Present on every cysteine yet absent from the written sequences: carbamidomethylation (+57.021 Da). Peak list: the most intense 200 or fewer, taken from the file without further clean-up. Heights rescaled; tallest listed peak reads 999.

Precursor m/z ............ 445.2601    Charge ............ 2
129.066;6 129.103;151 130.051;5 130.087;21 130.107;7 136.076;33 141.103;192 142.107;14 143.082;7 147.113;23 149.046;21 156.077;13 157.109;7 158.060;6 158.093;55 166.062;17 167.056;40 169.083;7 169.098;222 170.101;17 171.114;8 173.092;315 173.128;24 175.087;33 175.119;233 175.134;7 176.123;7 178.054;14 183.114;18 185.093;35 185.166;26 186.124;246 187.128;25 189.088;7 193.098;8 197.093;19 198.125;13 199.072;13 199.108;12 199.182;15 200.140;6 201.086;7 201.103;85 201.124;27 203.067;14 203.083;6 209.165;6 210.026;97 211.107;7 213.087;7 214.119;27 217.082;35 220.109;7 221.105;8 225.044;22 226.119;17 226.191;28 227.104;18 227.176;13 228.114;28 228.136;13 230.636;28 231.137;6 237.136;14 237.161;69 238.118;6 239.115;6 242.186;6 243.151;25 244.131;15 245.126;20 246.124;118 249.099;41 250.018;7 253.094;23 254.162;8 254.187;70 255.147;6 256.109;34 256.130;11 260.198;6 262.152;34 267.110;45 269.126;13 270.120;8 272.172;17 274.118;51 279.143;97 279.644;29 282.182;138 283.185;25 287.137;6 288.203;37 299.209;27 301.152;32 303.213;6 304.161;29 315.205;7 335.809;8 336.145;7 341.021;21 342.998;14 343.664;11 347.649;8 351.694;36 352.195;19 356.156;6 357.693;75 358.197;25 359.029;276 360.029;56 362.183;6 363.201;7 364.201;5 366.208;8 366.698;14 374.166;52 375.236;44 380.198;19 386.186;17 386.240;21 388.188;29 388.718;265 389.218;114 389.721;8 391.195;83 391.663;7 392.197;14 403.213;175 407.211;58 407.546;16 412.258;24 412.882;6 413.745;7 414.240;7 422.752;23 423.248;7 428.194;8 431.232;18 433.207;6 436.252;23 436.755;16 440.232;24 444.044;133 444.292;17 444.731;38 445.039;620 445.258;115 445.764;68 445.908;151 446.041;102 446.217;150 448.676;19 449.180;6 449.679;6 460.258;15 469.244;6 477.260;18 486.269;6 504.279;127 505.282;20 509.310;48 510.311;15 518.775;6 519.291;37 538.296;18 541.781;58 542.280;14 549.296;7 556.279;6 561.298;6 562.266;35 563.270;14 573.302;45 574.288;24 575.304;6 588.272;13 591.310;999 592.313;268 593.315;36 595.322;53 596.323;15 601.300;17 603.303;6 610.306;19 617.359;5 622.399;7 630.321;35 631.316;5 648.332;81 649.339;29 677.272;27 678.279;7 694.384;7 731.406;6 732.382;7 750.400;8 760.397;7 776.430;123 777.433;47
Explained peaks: 175.119 y1 +R, 262.152 y2 +S, 375.236 y3 +I, 504.279 y4 +E, 591.310 y5 +S, 648.332 y6 +G, 242.186 b2 +KI, 299.209 b3 +G, 386.240 b4 +S, 157.109 y1-18, 158.093 y1-17, 245.126 y2-17, 486.269 y4-18, 244.131 y4-17^2+, 573.302 y5-18, 574.288 y5-17, 630.321 y6-18, 282.182 b3-17, 436.252 precursor-18^2+, 445.258 precursor^2+, 176.123 y1 13C, 283.185 b3-17 13C, 436.755 precursor-18^2+ 13C, 445.764 precursor^2+ 13C, 505.282 y4 13C, 592.313 y5 13C, 593.315 y5 13C2, 649.339 y6 13C
Call: KIGSEISR
Estimated probability: 0.95
PTMs: none | Formula: C37H68N12O13 | Calculated monoisotopic mass: 888.5029 Da | Intensity explained: 28% | Backbone bonds with an ion: 6 of 7 | Neutral mass: 888.506 Da | Residues the ladder does not order: K1-I2

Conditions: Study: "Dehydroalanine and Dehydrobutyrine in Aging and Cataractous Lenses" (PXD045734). Organism(s): Homo sapiens. Recorded for this sample: material: lens fiber cells; extract: urea-insoluble fraction. Protein cleavage by trypsin. The fragmentation method was HCD, and the measurements were made on Q Exactive.